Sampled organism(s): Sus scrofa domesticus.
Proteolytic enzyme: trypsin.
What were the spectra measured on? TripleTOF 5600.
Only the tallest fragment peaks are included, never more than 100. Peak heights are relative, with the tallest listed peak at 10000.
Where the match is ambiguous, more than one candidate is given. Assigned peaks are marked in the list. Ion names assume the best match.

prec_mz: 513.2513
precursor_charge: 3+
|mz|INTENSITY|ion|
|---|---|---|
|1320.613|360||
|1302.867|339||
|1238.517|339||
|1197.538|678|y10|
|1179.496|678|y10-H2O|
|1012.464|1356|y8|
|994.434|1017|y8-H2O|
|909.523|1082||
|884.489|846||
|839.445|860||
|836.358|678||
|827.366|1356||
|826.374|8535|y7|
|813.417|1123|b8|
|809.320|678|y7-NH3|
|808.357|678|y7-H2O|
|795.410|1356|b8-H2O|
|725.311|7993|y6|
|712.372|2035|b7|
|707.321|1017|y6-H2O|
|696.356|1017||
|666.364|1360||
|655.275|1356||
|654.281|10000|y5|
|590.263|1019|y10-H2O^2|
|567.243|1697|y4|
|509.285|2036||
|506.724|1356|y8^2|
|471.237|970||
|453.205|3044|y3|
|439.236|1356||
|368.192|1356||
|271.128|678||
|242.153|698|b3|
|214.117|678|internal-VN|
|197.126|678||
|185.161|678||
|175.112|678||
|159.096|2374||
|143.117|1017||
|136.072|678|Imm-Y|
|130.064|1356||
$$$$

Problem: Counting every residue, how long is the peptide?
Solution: 14 residues in total.

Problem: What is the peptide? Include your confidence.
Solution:
1) AGIVNAWTASNYDR 0.99

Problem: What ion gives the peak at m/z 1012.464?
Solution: Peak m/z 1012.464 -> y8: the last 8 residues (WTASNYDR), charge 1+.